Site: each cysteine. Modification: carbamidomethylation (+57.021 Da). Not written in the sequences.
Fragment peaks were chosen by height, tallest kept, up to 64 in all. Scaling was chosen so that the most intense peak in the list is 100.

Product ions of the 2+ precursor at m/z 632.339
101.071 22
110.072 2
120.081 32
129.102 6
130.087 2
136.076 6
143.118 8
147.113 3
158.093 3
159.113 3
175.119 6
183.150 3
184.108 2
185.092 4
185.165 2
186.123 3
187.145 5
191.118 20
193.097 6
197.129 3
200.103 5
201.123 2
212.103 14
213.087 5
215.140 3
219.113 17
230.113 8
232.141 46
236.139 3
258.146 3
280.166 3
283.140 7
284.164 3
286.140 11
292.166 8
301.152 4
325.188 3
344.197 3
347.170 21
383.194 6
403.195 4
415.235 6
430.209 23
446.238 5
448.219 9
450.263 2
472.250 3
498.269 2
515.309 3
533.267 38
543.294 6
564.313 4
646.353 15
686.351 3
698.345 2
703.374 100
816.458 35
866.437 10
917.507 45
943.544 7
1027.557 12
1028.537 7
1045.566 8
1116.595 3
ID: FAQTIGISVDGR
Conf.: 0.99
Mods: none
Calculated mass: 1262.6619 Da
Intensity explained: 79%
Bond coverage: 11 of 11
Protein: 60S ribosomal protein L13 (BJF96_g9689, A0A2J8E699)
Location: 89-100
Organism: Verticillium dahliae
Neutral mass: 1262.663 Da
Peak labels: {"175.119": "y1", "232.141": "y2", "446.238": "y4", "533.267": "y5", "646.353": "y6", "703.374": "y7", "816.458": "y8", "1045.566": "y10", "1116.595": "y11", "219.113": "b2", "347.170": "b3", "448.219": "b4", "917.507": "b9", "158.093": "y1-NH3", "686.351": "y7-NH3", "1027.557": "y10-H2O", "1028.537": "y10-NH3", "430.209": "b4-H2O", "543.294": "b5-H2O", "191.118": "a2", "187.145": "TI-CO internal", "197.129": "TI-H2O internal", "200.103": "AQ internal", "201.123": "IS internal", "212.103": "QT-H2O internal", "215.140": "TI internal", "230.113": "QT internal", "258.146": "GIS internal", "283.140": "AQT-H2O internal", "301.152": "AQT internal", "101.071": "imm Q", "120.081": "imm F"}

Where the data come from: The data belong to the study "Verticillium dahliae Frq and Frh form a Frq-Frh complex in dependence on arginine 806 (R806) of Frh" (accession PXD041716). Biological source: Verticillium dahliae JR2. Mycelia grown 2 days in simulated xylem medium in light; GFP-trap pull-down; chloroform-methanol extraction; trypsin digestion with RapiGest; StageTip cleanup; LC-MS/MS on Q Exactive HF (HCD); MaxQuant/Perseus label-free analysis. The peptides come from proteins digested with trypsin. Spectra from Q Exactive HF. Note that fragments of known charge are reported as if singly charged.